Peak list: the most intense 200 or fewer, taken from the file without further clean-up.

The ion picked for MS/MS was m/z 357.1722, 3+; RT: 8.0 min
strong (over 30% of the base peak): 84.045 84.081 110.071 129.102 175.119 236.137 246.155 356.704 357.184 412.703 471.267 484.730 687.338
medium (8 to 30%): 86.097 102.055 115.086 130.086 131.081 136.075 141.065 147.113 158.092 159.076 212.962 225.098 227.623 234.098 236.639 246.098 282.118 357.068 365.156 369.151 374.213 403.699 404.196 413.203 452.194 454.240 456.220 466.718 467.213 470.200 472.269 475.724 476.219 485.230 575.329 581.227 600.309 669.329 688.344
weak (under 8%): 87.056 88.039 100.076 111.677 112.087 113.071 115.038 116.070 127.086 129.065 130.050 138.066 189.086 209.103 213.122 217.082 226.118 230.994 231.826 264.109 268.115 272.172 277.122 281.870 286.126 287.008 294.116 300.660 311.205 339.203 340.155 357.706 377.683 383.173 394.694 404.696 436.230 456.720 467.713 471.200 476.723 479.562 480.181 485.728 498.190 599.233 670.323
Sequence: TGSHSEPQAR, probability 0.99
Modified residues: none
Chemical formula: C42H68N16O17
Mass error: -0.1 ppm
Explained intensity: 59%
Backbone bonds with an ion: 9 of 9
Organism: Bos taurus
Observed mass: 1068.495 Da
Peak assignments: 84.045 [imm. E-H2O], 102.055 [imm. E], 110.071 [imm. H], 112.087 [imm. R-NH3], 131.081 [a2], 141.065 [b2-H2O], 158.092 [y1-NH3], 159.076 [b2], 175.119 [y1], 189.086 [int(SE-CO)], 217.082 [int(SE)], 225.098 [int(SH)], 226.118 [int(PQ)], 227.623 [y4-NH3 2+], 236.137 [y4 2+], 236.639 [y4 2+ iso1], 246.155 [y2], 264.109 [int(GSH-H2O)], 282.118 [int(GSH)], 300.660 [y5 2+], 365.156 [b4-H2O], 369.151 [int(GSHS)], 374.213 [y3], 403.699 [y7-H2O 2+], 412.703 [y7 2+], 413.203 [y7 2+ iso1], 454.240 [y4-NH3], 456.220 [y8 2+], 456.720 [y8 2+ iso1], 470.200 [b5], 471.200 [b5 iso1], 471.267 [y4], 472.269 [y4 iso1], 475.724 [y9-H2O 2+], 476.219 [y9-NH3 2+], 476.723 [y9-NH3 2+ iso1], 484.730 [y9 2+], 485.230 [y9 2+ iso1], 485.728 [y9 2+ iso2], 581.227 [b6-H2O], 600.309 [y5], 669.329 [y6-H2O], 687.338 [y6], 688.344 [y6 iso1]

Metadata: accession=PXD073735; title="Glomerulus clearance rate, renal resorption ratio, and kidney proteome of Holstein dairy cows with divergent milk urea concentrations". Species: Bos taurus. Proteolytic enzyme: trypsin. Acquisition was done on Q Exactive HF.